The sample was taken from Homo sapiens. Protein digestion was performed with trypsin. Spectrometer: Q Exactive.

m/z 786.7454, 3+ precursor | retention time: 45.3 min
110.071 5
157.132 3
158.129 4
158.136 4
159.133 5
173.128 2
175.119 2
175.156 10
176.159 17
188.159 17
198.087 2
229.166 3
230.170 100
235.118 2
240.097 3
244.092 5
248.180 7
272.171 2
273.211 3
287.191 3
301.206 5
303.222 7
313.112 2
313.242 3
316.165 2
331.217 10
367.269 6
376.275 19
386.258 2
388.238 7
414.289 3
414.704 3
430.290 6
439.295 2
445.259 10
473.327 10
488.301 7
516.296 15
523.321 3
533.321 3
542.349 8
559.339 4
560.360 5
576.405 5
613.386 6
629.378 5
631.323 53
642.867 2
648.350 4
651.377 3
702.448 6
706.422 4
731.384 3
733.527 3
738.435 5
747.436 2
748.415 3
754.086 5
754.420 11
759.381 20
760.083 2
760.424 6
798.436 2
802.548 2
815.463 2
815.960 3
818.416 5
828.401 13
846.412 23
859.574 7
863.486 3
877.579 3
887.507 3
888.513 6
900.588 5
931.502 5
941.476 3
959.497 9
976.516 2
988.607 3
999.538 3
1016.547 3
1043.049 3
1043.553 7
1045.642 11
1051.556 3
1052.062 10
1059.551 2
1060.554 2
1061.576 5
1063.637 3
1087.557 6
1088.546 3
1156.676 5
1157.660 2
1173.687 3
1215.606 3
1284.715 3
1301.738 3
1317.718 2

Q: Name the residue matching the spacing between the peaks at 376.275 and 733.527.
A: A residue mass of 357.258, that of lysine (K) with a TMT 6/10/11-plex tag, matches the observed gap of 357.252.

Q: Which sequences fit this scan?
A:
- [TMT6plex]-TGGADQSLQQGEGS[Phospho]K[TMT6plex]K[TMT6plex] 0.99

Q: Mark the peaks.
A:
ion	m/z
whole tag	230.170
internal GAD	244.092
a1	303.222
b1	331.217
y2++	367.269
y1	376.275
b2	388.238
y4-H3PO4++	430.290
b3	445.259
a4	488.301
b4	516.296
y6-H3PO4++	523.321
b5	631.323
y8-H3PO4++	651.377
a6	731.384
y2	733.527
precursor-H3PO4+++	754.086
precursor-H3PO4+++ M+1	754.420
b6	759.381
y3-H3PO4	802.548
y11-H3PO4++	815.463
y11-H3PO4++ M+1	815.960
a7	818.416
b7-H2O	828.401
b7	846.412
y4-H3PO4	859.574
a8	931.502
b8	959.497
y5-H3PO4	988.607
y6-H3PO4	1045.642
b9	1087.557
y7-H3PO4	1173.687
b10	1215.606